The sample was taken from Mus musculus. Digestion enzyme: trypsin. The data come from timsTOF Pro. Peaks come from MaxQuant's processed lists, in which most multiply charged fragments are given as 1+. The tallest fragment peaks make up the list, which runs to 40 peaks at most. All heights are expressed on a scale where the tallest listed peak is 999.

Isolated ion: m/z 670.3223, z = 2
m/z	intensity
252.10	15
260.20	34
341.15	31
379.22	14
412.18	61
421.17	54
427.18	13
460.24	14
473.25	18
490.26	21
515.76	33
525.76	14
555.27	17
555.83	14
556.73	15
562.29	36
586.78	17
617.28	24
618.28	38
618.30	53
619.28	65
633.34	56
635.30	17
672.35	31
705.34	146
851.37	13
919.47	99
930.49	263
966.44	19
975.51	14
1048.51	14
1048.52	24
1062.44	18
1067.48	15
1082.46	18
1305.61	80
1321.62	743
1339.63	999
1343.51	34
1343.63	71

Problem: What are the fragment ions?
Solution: y2 (260.20) | y5 (618.30) | y6 (705.34) | y7 (919.47) | y7²⁺ (460.24) | y8 (1048.52) | b3 (421.17) | b4 (635.30) | b6 (851.37) | y8-H2O²⁺ (515.76) | b4-H2O (617.28) | b4-NH3 (618.28) | b8-H2O (1062.44) | prec (1339.63)

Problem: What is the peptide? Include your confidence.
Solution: QYEK[hydroxyisobutyryl]SENDLK 0.90